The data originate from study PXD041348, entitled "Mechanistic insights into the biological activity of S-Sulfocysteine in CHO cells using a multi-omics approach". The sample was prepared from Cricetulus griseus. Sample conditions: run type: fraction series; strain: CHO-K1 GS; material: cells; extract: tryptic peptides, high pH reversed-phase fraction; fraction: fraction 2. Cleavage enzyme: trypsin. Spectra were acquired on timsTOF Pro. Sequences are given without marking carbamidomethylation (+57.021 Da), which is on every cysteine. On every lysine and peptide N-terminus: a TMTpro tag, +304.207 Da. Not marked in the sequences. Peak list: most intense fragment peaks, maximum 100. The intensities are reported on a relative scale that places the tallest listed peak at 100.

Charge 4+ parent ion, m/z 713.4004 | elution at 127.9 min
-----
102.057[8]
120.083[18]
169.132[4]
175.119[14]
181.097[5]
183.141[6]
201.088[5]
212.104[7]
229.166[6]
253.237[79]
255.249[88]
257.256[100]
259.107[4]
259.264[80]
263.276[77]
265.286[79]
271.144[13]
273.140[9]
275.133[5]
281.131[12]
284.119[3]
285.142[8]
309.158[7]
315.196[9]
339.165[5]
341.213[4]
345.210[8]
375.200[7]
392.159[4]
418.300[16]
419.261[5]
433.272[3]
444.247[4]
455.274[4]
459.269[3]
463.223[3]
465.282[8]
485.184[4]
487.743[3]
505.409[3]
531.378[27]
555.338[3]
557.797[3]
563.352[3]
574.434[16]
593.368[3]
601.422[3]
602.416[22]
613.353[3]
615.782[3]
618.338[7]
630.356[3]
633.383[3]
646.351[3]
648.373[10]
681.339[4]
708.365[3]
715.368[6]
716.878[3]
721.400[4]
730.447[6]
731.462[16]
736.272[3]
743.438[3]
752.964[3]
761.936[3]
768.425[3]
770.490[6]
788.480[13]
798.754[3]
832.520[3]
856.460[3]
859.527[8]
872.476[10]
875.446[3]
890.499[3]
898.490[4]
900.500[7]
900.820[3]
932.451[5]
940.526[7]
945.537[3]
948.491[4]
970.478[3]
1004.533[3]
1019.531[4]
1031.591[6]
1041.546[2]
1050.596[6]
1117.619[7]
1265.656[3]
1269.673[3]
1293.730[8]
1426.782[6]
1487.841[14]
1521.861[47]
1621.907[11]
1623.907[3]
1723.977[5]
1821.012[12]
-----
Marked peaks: immonium F at 120.083, y(1) at 175.119, b(1) at 418.300, b(2) at 531.378, a(3) at 574.434, b(3) at 602.416, y(8)^2+ at 648.373, b(4) at 731.462, b(5) at 788.480, b(6) at 859.527, b(12) at 1426.782, y(10) at 1521.861, y(12) at 1723.977, y(13) at 1821.012
Leading candidate: IIAEGANGPTTPEADKIFLER
Certainty: 99%
Alternative assignments: -
Precursor mass error: -2.1 ppm
Intensity explained: 21%
Cleavages seen: 12 of 20
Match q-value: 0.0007
From protein: Glutamate dehydrogenase 1, mitochondrial (Glud1, A0A8C2MML4)